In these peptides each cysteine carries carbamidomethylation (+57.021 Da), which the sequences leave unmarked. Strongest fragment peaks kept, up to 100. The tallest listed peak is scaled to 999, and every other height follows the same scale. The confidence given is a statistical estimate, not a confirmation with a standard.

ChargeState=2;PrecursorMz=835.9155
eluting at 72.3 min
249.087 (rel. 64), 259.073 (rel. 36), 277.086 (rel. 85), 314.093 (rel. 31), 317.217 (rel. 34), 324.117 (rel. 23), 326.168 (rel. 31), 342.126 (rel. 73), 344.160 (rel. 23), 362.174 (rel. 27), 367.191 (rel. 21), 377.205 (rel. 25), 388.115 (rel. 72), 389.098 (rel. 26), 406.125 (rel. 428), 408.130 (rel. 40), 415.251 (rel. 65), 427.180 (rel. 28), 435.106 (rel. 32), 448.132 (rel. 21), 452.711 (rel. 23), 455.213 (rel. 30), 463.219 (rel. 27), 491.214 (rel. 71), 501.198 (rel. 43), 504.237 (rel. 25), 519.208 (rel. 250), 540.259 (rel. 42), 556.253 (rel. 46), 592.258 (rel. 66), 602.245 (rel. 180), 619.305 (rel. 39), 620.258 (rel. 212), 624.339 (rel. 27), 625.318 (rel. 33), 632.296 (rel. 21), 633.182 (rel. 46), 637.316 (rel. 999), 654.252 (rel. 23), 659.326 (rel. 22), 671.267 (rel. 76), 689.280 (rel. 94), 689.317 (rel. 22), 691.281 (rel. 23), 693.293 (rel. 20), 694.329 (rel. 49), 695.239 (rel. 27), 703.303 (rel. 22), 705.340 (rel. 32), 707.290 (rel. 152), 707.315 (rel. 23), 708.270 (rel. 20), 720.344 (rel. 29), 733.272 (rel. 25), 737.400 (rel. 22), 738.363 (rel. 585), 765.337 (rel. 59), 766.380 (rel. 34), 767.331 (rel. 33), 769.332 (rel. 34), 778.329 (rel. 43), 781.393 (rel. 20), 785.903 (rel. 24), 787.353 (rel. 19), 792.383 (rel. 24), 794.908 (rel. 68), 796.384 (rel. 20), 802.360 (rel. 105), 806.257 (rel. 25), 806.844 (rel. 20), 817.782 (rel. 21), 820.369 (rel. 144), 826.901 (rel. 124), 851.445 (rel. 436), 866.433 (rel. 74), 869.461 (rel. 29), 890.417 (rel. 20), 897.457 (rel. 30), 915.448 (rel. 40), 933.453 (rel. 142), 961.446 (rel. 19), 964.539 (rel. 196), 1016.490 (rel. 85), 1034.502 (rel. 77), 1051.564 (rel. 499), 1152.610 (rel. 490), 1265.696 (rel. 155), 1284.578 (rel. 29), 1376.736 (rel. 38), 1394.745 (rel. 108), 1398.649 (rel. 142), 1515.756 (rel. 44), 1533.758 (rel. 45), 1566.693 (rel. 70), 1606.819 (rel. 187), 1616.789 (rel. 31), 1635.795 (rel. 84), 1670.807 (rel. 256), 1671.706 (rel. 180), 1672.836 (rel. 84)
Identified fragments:
ion	m/z
a2	249.087
b2-H2O	259.073
b2	277.086
b3-CH4SO	342.126
y3	377.205
b3-H2O	388.115
b3	406.125
int LTSL	415.251
b4-CH4SO	455.213
int TPYT	463.219
a4	491.214
b4-H2O	501.198
b4	519.208
y4	540.259
b5-H2O	602.245
y5-H2O	619.305
b5	620.258
y11-H2O++	624.339
y5	637.316
b6-H2O	689.280
b6	707.290
y6-H2O	720.344
y6	738.363
a7	792.383
b7-H2O	802.360
b7	820.369
parent-H2O++	826.901
y7	851.445
b8-CH4SO	869.461
b8-H2O	915.448
b8	933.453
y8	964.539
b9-H2O	1016.490
b9	1034.502
y9	1051.564
y10	1152.610
y11	1265.696
y12-H2O	1376.736
y12	1394.745
parent	1670.807
Proposed peptide: M[+15.9949]EELTSLLTPYTEK (confident, 99%)
PTMs: oxidation on M1 | Elemental formula: C73H119N15O27S | Theoretical neutral mass: 1669.8121 Da | Mass error: +2.6 ppm | Intensity explained: 73% | Bond coverage: 10 of 13 | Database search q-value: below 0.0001 | Measured neutral mass: 1669.816 Da | Residues whose order the peaks leave open: M1-E2, T12-K14

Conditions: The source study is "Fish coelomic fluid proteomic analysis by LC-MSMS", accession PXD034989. The protein sample was treated with trypsin for digestion. The data come from timsTOF Pro.